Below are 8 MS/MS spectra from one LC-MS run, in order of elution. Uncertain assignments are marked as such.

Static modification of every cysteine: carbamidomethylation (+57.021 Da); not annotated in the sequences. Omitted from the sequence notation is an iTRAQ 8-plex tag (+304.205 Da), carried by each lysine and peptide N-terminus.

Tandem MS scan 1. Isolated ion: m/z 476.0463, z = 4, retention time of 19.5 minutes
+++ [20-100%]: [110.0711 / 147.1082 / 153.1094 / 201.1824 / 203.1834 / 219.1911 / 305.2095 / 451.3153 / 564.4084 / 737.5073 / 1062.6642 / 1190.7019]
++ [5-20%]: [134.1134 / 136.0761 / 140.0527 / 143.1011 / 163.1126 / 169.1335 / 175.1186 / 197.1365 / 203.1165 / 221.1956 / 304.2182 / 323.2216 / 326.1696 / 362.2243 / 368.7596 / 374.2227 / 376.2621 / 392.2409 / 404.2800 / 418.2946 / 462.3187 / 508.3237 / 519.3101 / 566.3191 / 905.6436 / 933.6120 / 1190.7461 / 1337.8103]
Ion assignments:
  451.3153 y1 +K
  564.4084 y2 +L
  737.5073 b1 +K
  1062.6642 b4 +PVE
  1190.7461 b5 +Q
  1337.8103 b6 +F
  905.6436 a3
  326.1696 int(PVE)
Suggested sequence: KPVEQFLK [more likely than not]

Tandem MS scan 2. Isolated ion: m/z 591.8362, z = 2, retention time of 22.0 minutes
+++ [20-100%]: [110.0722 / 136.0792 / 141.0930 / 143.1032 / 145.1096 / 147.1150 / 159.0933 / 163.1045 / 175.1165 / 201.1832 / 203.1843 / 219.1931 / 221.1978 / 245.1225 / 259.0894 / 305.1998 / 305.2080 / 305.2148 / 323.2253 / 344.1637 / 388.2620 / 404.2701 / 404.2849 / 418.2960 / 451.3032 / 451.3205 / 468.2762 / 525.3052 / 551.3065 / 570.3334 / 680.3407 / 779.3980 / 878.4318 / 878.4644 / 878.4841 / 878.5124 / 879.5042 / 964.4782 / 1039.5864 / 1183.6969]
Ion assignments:
  175.1165 y1 +R
  680.3407 y6
  779.3980 y7 +V
  404.2849 b1 +V
  305.2148 cleaved tag
Suggested sequence: VVASFAER [about even]

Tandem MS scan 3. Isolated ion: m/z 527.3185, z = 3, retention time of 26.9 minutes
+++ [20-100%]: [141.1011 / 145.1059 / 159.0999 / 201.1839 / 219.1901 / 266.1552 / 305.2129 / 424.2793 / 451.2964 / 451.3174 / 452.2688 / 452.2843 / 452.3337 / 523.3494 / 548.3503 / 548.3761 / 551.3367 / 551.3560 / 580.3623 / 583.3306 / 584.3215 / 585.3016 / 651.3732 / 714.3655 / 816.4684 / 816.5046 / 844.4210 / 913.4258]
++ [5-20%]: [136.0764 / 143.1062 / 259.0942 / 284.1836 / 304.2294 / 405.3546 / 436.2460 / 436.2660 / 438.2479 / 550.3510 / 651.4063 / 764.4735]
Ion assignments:
  451.3174 y1 +K
  580.3623 y2 +E
  651.4063 y3 +A
  764.4735 y4 +I
  452.2843 b1 +F
  551.3560 b2 +V
  816.5046 b5 +PPA
  424.2793 a1
  523.3494 a2
  305.2129 cleaved tag
Suggested sequence: FVPPAIAEK [highly likely]
Calculated mass: 1578.9595 Da

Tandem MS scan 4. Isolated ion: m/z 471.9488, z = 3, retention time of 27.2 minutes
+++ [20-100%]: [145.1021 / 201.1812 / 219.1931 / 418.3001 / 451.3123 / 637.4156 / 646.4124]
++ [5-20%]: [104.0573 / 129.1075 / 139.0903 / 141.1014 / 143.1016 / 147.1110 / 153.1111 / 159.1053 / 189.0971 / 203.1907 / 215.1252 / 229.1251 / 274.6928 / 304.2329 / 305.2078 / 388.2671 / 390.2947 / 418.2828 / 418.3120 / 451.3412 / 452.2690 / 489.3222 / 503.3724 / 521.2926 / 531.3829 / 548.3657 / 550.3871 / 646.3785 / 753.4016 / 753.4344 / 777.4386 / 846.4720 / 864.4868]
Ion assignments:
  451.3123 y1 +K
  550.3871 y2 +V
  637.4156 y3 +S
  418.3001 b1 +L
  531.3829 b2 +I
  646.4124 b3 +D
  777.4386 b4 +M
  864.4868 b5 +S
  846.4720 b5-H2O
  390.2947 a1
Suggested sequence: LIDMSVK [highly likely]
Calculated mass: 1412.8522 Da

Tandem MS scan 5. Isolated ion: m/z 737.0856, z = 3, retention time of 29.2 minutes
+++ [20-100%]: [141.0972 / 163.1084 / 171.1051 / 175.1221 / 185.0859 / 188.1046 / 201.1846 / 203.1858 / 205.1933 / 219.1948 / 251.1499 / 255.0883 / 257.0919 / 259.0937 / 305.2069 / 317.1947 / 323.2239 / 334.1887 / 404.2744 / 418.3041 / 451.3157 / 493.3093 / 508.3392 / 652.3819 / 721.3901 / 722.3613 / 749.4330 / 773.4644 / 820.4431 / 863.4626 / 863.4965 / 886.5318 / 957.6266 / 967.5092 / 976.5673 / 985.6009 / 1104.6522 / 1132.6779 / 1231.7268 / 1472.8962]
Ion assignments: none made
Suggested sequence: not identified

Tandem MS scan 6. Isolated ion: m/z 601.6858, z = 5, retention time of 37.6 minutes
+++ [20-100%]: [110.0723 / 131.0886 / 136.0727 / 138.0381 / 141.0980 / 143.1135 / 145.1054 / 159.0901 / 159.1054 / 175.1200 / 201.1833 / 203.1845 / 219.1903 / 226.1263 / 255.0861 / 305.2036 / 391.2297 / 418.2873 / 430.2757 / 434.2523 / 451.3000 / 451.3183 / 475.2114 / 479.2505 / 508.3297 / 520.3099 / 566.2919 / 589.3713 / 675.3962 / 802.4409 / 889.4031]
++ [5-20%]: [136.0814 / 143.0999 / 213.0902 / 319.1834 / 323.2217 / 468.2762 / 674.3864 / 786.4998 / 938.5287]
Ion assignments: none made
Suggested sequence: no peptide assigned

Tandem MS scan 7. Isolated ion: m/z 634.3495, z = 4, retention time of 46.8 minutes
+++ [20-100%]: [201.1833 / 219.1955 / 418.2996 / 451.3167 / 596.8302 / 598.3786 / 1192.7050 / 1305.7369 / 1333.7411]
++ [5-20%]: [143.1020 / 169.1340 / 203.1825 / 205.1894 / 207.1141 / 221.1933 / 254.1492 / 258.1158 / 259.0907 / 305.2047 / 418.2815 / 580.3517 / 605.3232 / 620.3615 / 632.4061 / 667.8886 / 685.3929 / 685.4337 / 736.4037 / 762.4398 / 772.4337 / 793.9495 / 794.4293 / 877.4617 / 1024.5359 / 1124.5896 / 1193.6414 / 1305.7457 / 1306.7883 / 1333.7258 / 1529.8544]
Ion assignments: none made
Suggested sequence: not identified

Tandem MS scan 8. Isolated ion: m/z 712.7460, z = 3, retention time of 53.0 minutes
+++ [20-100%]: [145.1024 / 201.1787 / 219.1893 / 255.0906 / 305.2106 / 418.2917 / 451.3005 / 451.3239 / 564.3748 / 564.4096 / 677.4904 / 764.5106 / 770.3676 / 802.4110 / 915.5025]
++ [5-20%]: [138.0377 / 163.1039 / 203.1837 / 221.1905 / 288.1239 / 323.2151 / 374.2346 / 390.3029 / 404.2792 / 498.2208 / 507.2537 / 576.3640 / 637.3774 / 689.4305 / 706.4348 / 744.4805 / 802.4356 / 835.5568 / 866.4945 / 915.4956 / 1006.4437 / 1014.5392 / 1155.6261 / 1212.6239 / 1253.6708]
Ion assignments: none made
Suggested sequence: unassigned

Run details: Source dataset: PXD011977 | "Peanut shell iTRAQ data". Organism of origin: Arachis hypogaea. Experimental condition: run type: fraction series; material: shell; extract: high-pH reversed-phase peptide fraction; itraq channels: mixed treatment conditions. Cleaved with trypsin. Analysis was carried out on TripleTOF 5600.